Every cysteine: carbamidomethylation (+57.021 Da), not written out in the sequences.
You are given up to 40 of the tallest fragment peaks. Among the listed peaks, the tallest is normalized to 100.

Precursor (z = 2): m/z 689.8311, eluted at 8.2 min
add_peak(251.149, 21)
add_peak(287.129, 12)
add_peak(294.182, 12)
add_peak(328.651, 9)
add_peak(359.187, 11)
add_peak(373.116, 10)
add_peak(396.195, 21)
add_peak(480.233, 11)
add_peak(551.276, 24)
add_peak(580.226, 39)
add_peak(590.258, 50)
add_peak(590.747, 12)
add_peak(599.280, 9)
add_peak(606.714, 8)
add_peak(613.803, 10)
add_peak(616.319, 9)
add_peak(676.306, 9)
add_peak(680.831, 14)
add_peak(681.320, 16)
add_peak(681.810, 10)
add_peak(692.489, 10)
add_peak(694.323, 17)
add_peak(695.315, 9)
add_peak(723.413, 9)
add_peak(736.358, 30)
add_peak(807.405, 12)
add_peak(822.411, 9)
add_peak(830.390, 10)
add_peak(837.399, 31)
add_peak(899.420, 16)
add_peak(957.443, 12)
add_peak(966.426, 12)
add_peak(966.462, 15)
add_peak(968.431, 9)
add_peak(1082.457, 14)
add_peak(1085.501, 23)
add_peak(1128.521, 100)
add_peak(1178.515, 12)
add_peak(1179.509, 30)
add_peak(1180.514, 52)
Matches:
1) HIYQTGQAGEFK (prob. 0.99)
Modified residues: none | Formula: C62H91N17O19 | Calculated mass: 1377.6677 Da | Precursor mass error: -14.5 ppm | Intensity explained: 43% | Backbone bonds with an ion: 6 of 11 | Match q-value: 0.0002 | Measured neutral mass: 1377.648 Da | Order not fixed by the main ion series: H1-I2, Y3-Q4, G6-Q7, G9-E10, F11-K12
Interpreted peaks: y2 (294.182) | y4 (480.233) | y5 (551.276) | y7 (736.358) | y8 (837.399) | y10 (1128.521) | b2 (251.149) | b8 (899.420) | b10 (1085.501) | b3-18 (396.195) | parent-18^2+ (680.831) | parent-17^2+ (681.320)

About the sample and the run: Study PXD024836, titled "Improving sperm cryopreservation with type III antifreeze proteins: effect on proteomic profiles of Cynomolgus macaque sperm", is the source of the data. Conditions of this sample: organism: Macaca fascicularis; material: sperm. The peptides result from digestion with trypsin. Acquired on timsTOF Pro.